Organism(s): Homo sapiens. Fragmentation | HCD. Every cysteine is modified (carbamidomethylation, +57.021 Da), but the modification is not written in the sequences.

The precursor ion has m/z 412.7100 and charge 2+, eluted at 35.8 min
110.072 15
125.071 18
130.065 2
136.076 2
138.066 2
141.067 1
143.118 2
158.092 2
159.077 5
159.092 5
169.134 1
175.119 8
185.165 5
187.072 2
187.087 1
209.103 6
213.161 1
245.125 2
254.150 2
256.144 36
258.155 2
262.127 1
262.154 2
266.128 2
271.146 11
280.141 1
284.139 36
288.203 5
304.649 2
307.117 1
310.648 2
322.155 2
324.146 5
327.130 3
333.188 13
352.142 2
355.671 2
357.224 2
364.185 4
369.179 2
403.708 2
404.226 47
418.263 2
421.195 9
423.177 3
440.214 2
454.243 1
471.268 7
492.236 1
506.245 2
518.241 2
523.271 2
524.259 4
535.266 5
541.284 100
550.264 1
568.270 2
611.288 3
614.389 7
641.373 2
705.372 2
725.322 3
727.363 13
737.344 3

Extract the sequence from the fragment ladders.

The precursor appears at m/z 412.7100 with charge 2+; its neutral mass is 823.405 Da.

For the y series, read from the C-terminus and start from water plus a proton (19.018):
y1 175.119: +156.101 = R
y2 262.154: +87.035 = S
y3 333.188: +71.034 = A
y4 404.226: +71.038 = A
y5 541.284: +137.058 = H
y6 727.363: +186.079 = W
MH+ - last y ion: 97.05 = P

b ladder, read from the N-terminal end, beginning with a proton (1.007):
b2 284.139: +283.132 = a gap that fits P + W (order open)
b3 421.195: +137.056 = H
b4 492.236: +71.041 = A
Remainder from the last b ion to MH+ minus water: 314.17 = a gap that fits K + W (order open)

The peptide in the match is PWHAASR, at 823.409 Da by calculation.

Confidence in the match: 0.99
Matched peaks: 110.072 (immonium H); 141.067 (internal AS-H2O); 158.092 (y1-NH3); 159.077 (internal AS); 159.092 (immonium W); 175.119 (y1); 209.103 (internal HA); 245.125 (y2-NH3); 256.144 (a2); 262.154 (y2); 266.128 (b2-H2O); 271.146 (y5^2); 280.141 (internal HAA); 284.139 (b2); 324.146 (internal WH); 333.188 (y3); 355.671 (y6-NH3^2); 364.185 (y6^2); 403.708 (parent-H2O^2); 404.226 (y4); 421.195 (b3); 492.236 (b4); 523.271 (y5-H2O); 524.259 (y5-NH3); 541.284 (y5); 727.363 (y6)